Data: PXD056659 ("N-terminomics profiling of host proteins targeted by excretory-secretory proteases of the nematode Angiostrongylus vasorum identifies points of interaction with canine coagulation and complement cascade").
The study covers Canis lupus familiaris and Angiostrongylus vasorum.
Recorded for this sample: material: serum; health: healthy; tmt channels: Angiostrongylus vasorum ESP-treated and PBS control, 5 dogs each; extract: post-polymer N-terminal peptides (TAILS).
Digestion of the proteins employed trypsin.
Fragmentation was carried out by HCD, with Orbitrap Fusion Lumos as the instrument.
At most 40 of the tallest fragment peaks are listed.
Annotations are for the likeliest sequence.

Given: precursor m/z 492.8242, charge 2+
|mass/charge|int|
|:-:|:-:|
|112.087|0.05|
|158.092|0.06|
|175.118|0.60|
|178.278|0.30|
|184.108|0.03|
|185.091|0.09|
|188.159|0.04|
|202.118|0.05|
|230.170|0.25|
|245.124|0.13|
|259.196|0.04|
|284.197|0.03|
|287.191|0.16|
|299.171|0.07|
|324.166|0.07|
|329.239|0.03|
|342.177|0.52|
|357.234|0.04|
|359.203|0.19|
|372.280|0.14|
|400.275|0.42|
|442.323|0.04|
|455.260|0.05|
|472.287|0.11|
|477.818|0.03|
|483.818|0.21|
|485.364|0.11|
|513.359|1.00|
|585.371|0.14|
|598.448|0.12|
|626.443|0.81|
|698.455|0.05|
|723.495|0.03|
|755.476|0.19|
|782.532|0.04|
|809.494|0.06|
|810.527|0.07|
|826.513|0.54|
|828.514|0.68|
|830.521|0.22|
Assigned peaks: b3+ = 513.359; b4+ = 626.443; y1+ = 175.118; y3-NH3+ = 342.177; b2+ = 400.275; intact tag = 230.170; precursor-H2O++ = 483.818; y3+ = 359.203; b1+ = 287.191; a2+ = 372.280; y5+ = 585.371; y2-NH3+ = 245.124; a4+ = 598.448; a3+ = 485.364; y4+ = 472.287; int PS = 185.091; b6+ = 810.527; y1-NH3+ = 158.092; y4-NH3+ = 455.260; y6+ = 698.455; Imm-R-NH3 = 112.087; a1+ = 259.196; a6+ = 782.532; b5+ = 723.495
Leading candidate: [TMT6plex]-GILLPSR (almost certain, 99%)
Mods: a TMT 6/10/11-plex tag on the N-terminus; Calculated mass: 983.6331 Da; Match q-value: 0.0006; Neutral mass: 983.634 Da; Cleavage: one end was not made by the enzyme; Residues whose order the peaks leave open: none